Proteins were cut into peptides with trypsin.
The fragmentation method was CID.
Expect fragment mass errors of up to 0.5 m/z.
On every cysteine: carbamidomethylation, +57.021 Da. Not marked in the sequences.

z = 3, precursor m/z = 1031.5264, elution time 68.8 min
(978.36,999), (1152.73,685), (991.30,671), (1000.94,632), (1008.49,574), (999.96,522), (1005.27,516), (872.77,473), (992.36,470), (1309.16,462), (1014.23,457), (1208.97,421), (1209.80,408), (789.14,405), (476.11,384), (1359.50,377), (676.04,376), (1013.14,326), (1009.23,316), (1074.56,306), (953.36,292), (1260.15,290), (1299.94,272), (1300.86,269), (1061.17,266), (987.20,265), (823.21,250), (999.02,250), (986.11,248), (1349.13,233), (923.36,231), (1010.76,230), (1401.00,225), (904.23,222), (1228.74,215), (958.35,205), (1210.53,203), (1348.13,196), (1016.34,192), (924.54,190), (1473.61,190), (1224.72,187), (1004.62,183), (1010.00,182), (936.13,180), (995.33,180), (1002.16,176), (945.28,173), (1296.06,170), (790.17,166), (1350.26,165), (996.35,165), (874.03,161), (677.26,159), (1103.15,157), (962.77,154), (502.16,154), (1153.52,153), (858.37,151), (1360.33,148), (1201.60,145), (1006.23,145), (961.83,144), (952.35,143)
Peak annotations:
476.11: y4
676.04: y6 +TV
789.14: y7 +L
945.28: y9 +GV
1296.06: y24^2
502.16: b4
823.21: b15^2
872.77: b16^2 +V
1074.56: b19^2 +CQD
1103.15: b20^2 +G
1152.73: b21^2 +V
1208.97: b22^2 +L
1309.16: b24^2 +TV
1359.50: b25^2 +T
1009.23: b9-18
1299.94: b24-18^2
1473.61: b27^2 or y27-18^2
790.17: y7+i
Proposed peptide: KFILPENANM[+15.9949]EAISAVCQDGVLTVTVEK (90%)
Modifications: oxidation on M10
Molecular formula: C134H222N34O45S2
Calculated mass: 3091.5570 Da
Mass error: +0.1 ppm
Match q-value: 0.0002
Observed mass: 3091.557 Da
Order taken from the database: K1-L4, P5-A15, C17-D19, T23-V24, V26-K28